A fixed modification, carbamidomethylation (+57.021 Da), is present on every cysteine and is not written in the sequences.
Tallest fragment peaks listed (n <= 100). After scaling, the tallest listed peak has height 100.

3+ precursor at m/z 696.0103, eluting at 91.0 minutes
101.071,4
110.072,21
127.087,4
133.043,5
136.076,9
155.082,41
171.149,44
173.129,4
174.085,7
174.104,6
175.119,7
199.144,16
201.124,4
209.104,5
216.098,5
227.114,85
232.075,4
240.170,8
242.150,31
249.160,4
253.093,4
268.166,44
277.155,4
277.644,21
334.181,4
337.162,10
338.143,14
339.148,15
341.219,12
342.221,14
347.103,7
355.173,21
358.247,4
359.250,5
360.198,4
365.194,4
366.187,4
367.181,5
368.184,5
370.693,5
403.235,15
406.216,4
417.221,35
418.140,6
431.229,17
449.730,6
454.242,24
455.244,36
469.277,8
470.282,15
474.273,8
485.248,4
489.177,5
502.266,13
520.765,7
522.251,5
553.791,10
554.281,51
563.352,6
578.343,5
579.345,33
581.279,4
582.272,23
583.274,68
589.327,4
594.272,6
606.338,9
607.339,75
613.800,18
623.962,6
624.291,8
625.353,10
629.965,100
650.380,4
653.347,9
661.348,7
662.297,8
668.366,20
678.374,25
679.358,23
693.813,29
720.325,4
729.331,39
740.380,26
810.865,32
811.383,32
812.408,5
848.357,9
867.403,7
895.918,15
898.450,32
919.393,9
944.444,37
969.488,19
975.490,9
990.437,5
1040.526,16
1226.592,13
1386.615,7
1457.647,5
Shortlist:
  VVPGLYACGEAASASVHGANR	high
Mass error: +1.4 ppm
Backbone bonds with an ion: 17 of 20
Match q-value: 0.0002
Source protein: Succinate dehydrogenase [ubiquinone] flavoprotein subunit, mitochondrial (SDHA, Q9YHT1)
Protein positions: 432-452
Taxon: Gallus gallus
Fragment annotation: 110.07 -> H immonium, 133.04 -> C(cam) immonium, 136.08 -> Y immonium, 171.15 -> a2, 175.12 -> y1, 199.14 -> b2, 268.17 -> PGL internal, 277.64 -> y5++, 347.10 -> CGE internal, 360.20 -> y3, 365.19 -> VHGA internal, 370.69 -> y7++, 406.22 -> y8++, 417.22 -> y4, 418.14 -> ACGE internal, 431.23 -> PGLY internal, 449.73 -> y9++, 485.25 -> y10++, 502.27 -> PGLYA internal, 520.77 -> y11++, 554.28 -> y5, 613.80 -> y13++, 629.97 -> y19+++, 653.35 -> y6, 662.30 -> PGLYAC internal, 693.81 -> y14++, 720.33 -> y15-H2O++, 729.33 -> y15++, 740.38 -> y7, 810.87 -> y16++, 867.40 -> y17++, 895.92 -> y18++, 898.45 -> y9, 944.44 -> y19++, 969.49 -> y10, 1040.53 -> y11, 1226.59 -> y13, 1386.62 -> y14, 1457.65 -> y15

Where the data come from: Sample conditions: organism: Gallus gallus; fraction: high-pH fraction 7. Proteins were subjected to digestion with trypsin. The measurements used Q Exactive as the mass spectrometer and HCD for fragmentation.